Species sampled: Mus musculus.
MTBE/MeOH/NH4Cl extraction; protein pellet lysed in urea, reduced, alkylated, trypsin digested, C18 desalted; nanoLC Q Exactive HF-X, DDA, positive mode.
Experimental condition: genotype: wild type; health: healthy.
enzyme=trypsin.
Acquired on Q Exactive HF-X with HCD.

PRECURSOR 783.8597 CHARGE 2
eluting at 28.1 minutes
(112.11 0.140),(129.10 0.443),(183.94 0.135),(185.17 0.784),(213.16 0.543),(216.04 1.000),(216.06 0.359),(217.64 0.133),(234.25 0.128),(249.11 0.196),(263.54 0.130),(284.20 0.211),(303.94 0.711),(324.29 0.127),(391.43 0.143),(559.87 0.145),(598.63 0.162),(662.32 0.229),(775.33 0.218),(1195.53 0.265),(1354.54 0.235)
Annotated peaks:
249.11  y2 +TE
1354.54  y13
213.16  b2 +IV
284.20  b3 +A
185.17  a2
775.33  p-NH3²⁺
Candidate sequences: {"IVAC(+57.02)DGKNTGSNTTE": "60%", "another sequence or form": "40%"}